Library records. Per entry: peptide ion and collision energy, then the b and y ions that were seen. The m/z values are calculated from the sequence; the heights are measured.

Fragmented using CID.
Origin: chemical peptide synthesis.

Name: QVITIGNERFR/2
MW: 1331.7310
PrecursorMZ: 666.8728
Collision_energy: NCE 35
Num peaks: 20
228.134 20 b2
322.187 47 y2
341.218 13 b3
389.701 7 y6^2
442.266 13 b4
446.243 20 y7^2
478.288 100 y3
496.767 40 y8^2
553.309 80 y9^2
579.817 13 b10^2
602.844 27 y10^2
607.331 13 y4
721.374 7 y5
778.395 67 y6
855.457 7 b8
891.480 27 y7
992.527 47 y8
1011.558 20 b9
1105.611 27 y9
1158.627 40 b10

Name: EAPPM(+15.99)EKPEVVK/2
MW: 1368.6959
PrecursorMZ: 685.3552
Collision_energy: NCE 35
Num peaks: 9
345.250 1 y3
536.789 2 y9^2
571.345 3 y5
585.315 100 y10^2
612.302 1 b11^2
620.834 10 y11^2
699.440 2 y6
1072.571 4 y9
1223.598 2 b11

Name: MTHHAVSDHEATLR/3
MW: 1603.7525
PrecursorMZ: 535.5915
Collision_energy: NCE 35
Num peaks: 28
175.119 8 y1
233.095 5 b2
363.698 60 y6^2
370.154 18 b3
389.251 10 y3
421.212 8 y7^2
440.193 5 b8^2
460.288 80 y4
464.728 30 y8^2
507.213 12 b4
508.722 30 b9^2
514.262 33 y9^2
549.781 58 y10^2
573.243 30 b10^2
578.250 8 b5
589.330 47 y5
608.762 10 b11^2
618.310 100 y11^2
659.286 10 b12^2
677.319 35 b6
686.839 30 y12^2
715.828 10 b13^2
726.389 15 y6
737.363 28 y13^2
879.378 20 b8
928.448 10 y8
1027.517 10 y9
1098.554 5 y10

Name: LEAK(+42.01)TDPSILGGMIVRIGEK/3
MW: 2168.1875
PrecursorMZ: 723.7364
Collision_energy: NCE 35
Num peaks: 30
242.642 3 b4^2
243.134 9 b2
314.171 3 b3
399.206 1 b7^2
484.277 7 b4
501.792 1 y9^2
530.303 1 y10^2
584.316 1 b11^2
585.324 2 b5
586.845 2 y11^2
602.362 2 y5
612.827 1 b12^2
643.387 80 y12^2
678.347 1 b13^2
686.903 3 y13^2
700.351 3 b6
701.430 2 y6
735.429 30 y14^2
792.943 26 y15^2
814.515 3 y7
843.466 99 y16^2
919.016 1 b17^2
928.519 30 y17^2
945.555 1 y8
964.038 100 y18^2
997.520 2 b9
1002.576 1 y9
1012.048 3 b19^2
1028.559 5 y19^2
1059.598 1 y10

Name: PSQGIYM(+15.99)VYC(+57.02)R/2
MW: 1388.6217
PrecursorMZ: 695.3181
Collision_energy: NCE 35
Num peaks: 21
313.151 10 b3
335.150 16 y2
370.172 10 b4
372.662 2 y5^2
454.194 4 y6^2
483.256 20 b5
498.213 38 y3
539.246 3 y8^2
597.281 29 y4
603.276 30 y9^2
646.320 21 b6
744.317 26 y5
793.355 5 b7
892.423 8 b8
907.380 100 y6
1020.464 11 y7
1055.487 6 b9
1077.486 44 y8
1205.544 9 y9
1215.517 4 b10
1292.576 6 y10

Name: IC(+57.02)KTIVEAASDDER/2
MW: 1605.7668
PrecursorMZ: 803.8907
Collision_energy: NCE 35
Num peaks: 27
274.122 13 b2
304.162 30 y2
402.217 10 b3
419.188 10 y3
503.265 17 b4
534.215 8 y4
603.286 2 y11^2
616.349 22 b5
621.247 31 y5
667.333 50 y12^2
692.285 35 y6
715.417 29 b6
716.835 7 b13^2
747.349 23 y13^2
763.322 48 y7
844.460 17 b7
892.364 70 y8
915.497 17 b8
986.534 22 b9
991.433 100 y9
1073.566 5 b10
1104.517 53 y10
1188.593 18 b11
1205.564 65 y11
1303.620 36 b12
1333.659 16 y12
1432.662 3 b13